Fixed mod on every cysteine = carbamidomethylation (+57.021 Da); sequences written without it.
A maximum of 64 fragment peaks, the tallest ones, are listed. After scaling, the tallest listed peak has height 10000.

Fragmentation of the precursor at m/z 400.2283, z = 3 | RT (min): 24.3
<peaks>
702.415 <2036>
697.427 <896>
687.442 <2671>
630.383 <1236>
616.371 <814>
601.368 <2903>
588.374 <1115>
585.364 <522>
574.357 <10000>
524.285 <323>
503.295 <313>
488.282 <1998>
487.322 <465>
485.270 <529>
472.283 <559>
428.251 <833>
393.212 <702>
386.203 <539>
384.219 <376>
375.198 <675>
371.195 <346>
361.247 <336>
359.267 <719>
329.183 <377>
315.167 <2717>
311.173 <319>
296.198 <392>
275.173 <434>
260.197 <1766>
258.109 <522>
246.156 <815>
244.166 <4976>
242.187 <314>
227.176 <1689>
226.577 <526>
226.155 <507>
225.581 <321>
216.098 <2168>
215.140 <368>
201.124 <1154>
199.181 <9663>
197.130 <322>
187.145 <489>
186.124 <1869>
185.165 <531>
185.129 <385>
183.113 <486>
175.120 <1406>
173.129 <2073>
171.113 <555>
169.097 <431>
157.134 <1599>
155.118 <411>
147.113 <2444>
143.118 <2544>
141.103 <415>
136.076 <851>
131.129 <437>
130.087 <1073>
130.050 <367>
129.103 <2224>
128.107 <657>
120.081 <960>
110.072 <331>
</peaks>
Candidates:
* GKAEVELLDPK (confidence 0.99)
Modifications: none
Monoisotopic mass: 1197.6605 Da
Error: +2.1 ppm
Bonds covered: 7 of 10
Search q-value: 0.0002
Neutral mass: 1197.663 Da
Assigned peaks:
y1	147.113
y2	244.166
y4	472.283
y5	585.364
b2	186.124
b4	386.203
b5	485.270
y1-H2O	129.103
y1-NH3	130.087
y2-H2O	226.155
b2-NH3	169.097

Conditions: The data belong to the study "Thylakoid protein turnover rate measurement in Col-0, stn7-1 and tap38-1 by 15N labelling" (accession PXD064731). This sample is of Arabidopsis thaliana origin. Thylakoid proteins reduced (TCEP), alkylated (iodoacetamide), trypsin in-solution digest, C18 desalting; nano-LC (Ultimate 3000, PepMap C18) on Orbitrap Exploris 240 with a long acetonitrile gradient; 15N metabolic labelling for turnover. Sample details: strain: Col-0; genotype: wild type; treatment: 15N metabolic labelling. Digestion: trypsin. The peptide ions were fragmented by HCD; the mass spectrometer was Orbitrap Exploris 240.